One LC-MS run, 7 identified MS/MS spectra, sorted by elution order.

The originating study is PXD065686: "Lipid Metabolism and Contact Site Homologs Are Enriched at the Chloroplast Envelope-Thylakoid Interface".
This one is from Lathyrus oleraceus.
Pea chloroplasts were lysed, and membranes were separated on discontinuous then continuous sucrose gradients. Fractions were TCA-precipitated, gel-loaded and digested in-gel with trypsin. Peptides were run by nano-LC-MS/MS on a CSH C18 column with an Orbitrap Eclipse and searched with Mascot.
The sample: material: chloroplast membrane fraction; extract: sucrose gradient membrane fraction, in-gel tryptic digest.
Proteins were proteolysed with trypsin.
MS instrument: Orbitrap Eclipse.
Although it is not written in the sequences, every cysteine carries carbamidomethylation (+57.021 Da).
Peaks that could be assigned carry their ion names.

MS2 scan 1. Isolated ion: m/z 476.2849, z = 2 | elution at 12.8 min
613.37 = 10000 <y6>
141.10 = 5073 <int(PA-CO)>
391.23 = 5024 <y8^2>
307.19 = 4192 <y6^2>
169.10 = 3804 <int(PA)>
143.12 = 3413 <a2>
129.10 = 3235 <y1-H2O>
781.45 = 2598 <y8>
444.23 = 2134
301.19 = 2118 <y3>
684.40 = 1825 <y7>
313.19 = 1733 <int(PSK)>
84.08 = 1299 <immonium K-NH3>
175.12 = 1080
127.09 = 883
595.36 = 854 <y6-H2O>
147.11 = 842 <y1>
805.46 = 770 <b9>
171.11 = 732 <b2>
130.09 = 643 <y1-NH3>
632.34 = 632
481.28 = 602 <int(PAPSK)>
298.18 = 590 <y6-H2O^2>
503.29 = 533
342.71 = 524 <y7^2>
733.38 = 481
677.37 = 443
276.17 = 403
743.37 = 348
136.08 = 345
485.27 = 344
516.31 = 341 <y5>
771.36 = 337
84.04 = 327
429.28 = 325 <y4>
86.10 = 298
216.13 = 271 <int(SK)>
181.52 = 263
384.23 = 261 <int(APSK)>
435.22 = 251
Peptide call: AVPAPSKPGK (firm)

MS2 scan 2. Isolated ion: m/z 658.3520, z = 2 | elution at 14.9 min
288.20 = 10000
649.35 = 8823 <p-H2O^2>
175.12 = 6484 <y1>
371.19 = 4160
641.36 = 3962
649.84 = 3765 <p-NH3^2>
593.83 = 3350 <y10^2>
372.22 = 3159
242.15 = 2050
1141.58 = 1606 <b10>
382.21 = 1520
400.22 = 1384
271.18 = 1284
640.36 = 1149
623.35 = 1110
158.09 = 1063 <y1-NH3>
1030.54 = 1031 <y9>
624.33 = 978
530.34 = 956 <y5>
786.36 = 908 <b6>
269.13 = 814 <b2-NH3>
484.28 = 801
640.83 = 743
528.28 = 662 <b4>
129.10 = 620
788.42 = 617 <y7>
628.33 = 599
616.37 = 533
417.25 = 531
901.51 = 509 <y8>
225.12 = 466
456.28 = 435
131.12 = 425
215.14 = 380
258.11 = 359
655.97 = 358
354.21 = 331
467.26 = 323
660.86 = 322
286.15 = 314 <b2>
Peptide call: EREIEEGIGKR (firm)

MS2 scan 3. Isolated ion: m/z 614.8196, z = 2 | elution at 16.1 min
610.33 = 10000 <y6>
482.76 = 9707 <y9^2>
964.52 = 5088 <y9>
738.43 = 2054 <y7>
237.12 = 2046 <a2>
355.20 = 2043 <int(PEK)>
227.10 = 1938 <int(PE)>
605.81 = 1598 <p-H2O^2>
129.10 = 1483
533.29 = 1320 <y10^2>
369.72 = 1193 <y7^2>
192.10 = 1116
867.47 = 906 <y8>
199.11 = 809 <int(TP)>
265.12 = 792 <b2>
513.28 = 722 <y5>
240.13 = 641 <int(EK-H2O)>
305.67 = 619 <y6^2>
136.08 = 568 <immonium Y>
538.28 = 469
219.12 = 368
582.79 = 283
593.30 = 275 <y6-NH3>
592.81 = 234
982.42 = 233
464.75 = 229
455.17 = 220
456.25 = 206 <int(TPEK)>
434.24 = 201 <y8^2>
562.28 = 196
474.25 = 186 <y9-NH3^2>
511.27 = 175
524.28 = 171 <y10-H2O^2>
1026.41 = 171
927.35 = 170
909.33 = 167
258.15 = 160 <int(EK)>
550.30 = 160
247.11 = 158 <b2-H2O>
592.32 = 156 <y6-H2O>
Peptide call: YTPEKPPSGPR (firm)

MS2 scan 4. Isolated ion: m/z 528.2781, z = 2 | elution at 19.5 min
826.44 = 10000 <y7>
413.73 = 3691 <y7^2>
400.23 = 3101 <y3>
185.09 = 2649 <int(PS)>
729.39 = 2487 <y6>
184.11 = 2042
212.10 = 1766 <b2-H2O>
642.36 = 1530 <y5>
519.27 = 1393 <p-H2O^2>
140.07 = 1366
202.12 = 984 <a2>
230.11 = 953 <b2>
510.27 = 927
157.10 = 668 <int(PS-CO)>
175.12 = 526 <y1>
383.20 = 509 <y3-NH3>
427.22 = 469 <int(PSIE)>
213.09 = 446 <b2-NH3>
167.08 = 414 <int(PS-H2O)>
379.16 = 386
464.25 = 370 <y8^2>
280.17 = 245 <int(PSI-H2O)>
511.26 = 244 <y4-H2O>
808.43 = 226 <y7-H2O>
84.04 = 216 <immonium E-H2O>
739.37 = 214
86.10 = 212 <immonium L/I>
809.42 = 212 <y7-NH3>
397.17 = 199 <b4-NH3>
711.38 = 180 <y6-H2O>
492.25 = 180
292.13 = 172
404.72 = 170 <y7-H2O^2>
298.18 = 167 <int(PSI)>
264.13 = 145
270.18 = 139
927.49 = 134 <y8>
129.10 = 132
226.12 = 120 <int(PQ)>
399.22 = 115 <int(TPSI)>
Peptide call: QTPSIEPQR (firm)

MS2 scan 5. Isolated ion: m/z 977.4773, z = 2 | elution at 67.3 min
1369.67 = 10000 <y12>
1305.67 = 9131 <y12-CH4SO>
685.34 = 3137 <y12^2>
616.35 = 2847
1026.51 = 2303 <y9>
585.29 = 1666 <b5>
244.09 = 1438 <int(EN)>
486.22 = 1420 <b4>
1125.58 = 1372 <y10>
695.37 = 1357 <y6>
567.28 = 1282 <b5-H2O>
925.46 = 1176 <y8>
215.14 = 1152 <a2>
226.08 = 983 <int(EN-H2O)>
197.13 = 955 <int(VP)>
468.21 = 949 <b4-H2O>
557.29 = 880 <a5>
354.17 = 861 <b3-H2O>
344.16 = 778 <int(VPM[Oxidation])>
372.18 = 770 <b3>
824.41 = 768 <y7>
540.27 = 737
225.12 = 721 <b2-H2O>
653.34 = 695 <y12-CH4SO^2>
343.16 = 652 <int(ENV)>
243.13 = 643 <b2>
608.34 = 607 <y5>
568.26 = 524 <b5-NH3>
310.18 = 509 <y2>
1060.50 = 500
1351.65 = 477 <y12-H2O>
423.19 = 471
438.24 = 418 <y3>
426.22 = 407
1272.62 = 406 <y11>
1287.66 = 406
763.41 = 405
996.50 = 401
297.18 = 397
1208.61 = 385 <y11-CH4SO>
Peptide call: ELENVPM[Oxidation]VTTESGLQYK (firm)

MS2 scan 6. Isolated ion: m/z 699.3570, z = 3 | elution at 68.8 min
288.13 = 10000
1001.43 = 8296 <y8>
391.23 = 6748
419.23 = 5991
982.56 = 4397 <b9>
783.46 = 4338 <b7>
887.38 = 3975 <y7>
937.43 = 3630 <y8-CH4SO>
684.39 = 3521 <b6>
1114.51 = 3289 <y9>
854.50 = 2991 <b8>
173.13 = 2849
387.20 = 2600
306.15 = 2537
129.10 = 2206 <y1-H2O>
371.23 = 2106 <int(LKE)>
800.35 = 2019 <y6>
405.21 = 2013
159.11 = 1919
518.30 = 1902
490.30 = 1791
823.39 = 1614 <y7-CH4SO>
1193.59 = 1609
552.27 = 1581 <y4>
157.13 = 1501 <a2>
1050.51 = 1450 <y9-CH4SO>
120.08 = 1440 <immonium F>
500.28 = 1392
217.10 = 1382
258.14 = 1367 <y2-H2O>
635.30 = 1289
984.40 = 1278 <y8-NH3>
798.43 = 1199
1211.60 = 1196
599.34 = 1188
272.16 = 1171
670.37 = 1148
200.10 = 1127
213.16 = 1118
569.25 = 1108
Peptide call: ALKELEVAQINSTM[Oxidation]FEEK (good)

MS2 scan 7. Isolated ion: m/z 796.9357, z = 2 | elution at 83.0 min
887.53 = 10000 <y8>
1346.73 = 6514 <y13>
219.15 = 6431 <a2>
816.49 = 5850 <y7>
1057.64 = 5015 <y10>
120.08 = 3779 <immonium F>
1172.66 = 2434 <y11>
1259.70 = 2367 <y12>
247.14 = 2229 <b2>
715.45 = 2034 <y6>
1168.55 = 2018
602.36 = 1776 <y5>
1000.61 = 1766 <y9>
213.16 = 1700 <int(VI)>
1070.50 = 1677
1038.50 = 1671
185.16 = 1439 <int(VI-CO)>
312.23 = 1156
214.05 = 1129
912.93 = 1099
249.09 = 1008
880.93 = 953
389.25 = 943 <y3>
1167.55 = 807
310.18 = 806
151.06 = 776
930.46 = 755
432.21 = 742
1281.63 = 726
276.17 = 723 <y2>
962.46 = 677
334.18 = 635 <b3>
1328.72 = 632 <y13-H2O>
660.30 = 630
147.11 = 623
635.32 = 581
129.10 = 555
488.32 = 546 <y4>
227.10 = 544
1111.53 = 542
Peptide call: FVSSDGLATLNVITR (firm)